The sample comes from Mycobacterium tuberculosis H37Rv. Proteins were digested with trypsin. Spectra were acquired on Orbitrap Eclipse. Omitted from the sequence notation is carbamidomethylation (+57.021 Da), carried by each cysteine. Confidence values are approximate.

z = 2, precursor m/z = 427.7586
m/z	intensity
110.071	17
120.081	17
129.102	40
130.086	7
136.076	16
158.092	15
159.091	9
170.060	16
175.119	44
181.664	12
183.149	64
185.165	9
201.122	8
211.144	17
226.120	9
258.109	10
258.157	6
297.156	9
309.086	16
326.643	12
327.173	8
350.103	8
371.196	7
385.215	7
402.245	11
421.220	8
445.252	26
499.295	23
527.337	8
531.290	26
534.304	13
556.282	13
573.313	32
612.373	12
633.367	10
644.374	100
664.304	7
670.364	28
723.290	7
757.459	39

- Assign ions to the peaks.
  175.119  y1
402.245  y3
531.290  y4
644.374  y5
757.459  y6
211.144  b2
158.092  y1-NH3
183.149  a2
258.109  internal EQ

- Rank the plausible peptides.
  PIIEQVR
How sure: high, 99%
Likely interfering peptide: KLDAALPQAQAR (3+), giving y4 445.252, y5 573.313, b6 612.373, y6 670.364